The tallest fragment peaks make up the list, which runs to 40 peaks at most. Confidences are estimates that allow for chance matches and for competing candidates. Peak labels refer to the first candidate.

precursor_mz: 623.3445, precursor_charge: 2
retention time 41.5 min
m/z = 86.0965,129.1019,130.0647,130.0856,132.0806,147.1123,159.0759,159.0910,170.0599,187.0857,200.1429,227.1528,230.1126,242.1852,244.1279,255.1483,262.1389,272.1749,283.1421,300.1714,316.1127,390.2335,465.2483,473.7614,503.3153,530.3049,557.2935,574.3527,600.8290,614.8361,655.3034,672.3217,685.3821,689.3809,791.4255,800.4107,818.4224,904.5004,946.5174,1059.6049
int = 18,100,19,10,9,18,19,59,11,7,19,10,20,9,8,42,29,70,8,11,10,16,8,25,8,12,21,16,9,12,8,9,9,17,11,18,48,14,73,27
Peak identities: 147.1123 (y1), 262.1389 (y2), 390.2335 (y3), 503.3153 (y4), 574.3527 (y5), 689.3809 (y6), 818.4224 (y7), 946.5174 (y8), 473.7614 (y8(2+)), 1059.6049 (y9), 530.3049 (y9(2+)), 300.1714 (b2), 129.1019 (y1-18), 130.0856 (y1-17), 244.1279 (y2-18), 800.4107 (y7-18), 465.2483 (y8-17(2+)), 655.3034 (b5-17), 272.1749 (a2), 614.8361 (parent-17(2+)), 242.1852 (internal LK), 316.1127 (internal EDA), 86.0965 (immonium L/I), 159.0910 (immonium W)
Interpretation: WLKEDALKDK
Assignment confidence: very strong, 99%
Mods: none
Elemental formula: C57H92N14O17
Theoretical neutral mass: 1244.6765 Da
Intensity explained: 73%
Neutral mass: 1244.674 Da
Residues the ladder does not order: none

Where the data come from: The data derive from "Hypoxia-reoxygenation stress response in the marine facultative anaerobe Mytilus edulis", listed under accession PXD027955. The sample originates from Mytilus edulis. Conditions of this sample: material: digestive gland mitochondria; extract: phosphoprotein enrichment; treatment: hypoxia-reoxygenation (10 min anoxia, 15 min reoxygenation). Protein cleavage by trypsin. MS instrument: Q Exactive.